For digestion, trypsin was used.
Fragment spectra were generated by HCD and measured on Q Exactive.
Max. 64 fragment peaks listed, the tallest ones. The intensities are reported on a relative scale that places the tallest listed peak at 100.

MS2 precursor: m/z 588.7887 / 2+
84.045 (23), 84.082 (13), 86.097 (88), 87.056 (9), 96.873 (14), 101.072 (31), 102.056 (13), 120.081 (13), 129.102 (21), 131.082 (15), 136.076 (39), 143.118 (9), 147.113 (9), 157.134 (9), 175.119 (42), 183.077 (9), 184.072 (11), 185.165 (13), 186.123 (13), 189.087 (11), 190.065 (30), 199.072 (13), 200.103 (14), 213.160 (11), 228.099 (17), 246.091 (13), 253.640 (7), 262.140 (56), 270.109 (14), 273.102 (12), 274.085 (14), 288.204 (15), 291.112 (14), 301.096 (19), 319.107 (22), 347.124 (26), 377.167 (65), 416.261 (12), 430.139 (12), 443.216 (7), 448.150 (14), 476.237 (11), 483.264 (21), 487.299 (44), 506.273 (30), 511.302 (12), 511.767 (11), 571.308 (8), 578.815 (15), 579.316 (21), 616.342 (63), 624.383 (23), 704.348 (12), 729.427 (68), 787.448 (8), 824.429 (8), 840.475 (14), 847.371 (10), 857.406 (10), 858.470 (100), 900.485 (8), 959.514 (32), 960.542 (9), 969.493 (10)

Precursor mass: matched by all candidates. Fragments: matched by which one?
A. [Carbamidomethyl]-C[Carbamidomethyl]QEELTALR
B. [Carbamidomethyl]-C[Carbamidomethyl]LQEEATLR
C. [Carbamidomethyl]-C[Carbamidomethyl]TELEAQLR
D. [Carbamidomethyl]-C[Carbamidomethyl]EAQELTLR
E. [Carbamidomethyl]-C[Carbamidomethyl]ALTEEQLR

C.

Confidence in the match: fairly high
Identified fragments: 175.119 (y1), 288.204 (y2), 416.261 (y3), 487.299 (y4), 616.342 (y5), 729.427 (y6), 858.470 (y7), 959.514 (y8), 319.107 (b2), 448.150 (b3), 301.096 (b2-H2O), 430.139 (b3-H2O), 190.065 (a1), 291.112 (a2), 200.103 (int(AQ)), 443.216 (int(ELEA)), 84.045 (imm E-H2O), 86.097 (imm L/I), 101.072 (imm Q), 102.056 (imm E)